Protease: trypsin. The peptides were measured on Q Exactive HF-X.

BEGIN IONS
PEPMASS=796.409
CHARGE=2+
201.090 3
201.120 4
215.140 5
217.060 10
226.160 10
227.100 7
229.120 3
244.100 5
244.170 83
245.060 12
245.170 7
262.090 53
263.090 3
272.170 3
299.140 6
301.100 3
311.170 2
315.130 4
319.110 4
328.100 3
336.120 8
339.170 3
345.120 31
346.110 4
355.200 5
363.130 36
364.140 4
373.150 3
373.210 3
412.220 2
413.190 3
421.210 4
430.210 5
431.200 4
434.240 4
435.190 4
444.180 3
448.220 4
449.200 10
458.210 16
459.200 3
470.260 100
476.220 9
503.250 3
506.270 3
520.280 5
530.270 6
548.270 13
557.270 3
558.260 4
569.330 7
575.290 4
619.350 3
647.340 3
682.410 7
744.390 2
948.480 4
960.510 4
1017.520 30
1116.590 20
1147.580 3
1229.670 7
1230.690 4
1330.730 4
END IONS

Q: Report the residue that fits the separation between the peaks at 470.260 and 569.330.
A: The gap is 99.070, which matches valine (V), residue mass 99.068.

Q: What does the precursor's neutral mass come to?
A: In daltons, 1590.803, from (m/z − 1.00728) × 2.

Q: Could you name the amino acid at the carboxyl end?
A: Lysine (K).

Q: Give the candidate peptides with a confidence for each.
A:
  M[Oxidation]NTLVGYDLVPEPK (prob. 99%)

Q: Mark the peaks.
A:
244.17  y2
373.21  y3
470.26  y4
569.33  y5
682.41  y6
960.51  y8
1017.52  y9
1116.59  y10
1229.67  y11
1330.73  y12
262.09  b2
363.13  b3
476.22  b4
575.29  b5
355.20  y3-18
245.06  b2-17
345.12  b3-18
346.11  b3-17
412.22  b4-64
458.21  b4-18
557.27  b5-18
558.26  b5-17
448.22  a4
215.14  internal TL
229.12  internal DL
336.12  internal GYD
435.19  internal VGYD